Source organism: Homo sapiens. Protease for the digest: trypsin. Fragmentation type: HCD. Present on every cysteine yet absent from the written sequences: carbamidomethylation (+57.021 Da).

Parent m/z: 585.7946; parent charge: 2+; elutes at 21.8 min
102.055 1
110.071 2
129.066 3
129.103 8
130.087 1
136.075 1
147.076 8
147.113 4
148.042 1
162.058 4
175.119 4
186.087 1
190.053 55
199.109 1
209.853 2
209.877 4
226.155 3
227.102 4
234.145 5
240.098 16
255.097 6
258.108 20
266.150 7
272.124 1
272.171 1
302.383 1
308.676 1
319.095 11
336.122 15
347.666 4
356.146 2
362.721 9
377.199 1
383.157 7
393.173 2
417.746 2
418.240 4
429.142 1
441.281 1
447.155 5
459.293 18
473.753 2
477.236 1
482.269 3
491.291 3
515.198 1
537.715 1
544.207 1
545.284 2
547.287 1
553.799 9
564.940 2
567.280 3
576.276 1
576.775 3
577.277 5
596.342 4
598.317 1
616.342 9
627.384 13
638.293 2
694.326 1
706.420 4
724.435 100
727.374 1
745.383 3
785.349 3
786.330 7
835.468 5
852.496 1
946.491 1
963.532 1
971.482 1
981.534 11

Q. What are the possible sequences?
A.
1. (ac)-M(ox)EQPPAPKSK 99%

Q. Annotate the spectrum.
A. y1 147.11; y2 234.15; y4 459.29; y6 627.38; y7 724.44; y7 2+ 362.72; y8 852.50; y9 981.53; b1 190.05; b2 319.10; b3 447.16; b4 544.21; y1-H2O 129.10; y1-NH3 130.09; y4-H2O 441.28; y7-H2O 706.42; y8-NH3 835.47; y8-H2O 2+ 417.75; y8-NH3 2+ 418.24; y9-H2O 963.53; y9-H2O 2+ 482.27; b2-CH4SO 255.10; b3-CH4SO 383.16; b3-H2O 429.14; a1 162.06; precursor-CH4SO 2+ 553.80; precursor-NH3 2+ 577.28; int PK 226.16; int EQ-H2O 240.10; int EQ 258.11; int PPA 266.15; imm E 102.06

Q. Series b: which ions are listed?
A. b1, b2, b3 and b4.

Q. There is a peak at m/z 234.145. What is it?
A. The peak at m/z 234.145 belongs to y2, i.e. the last 2 residues (SK), charge 1+.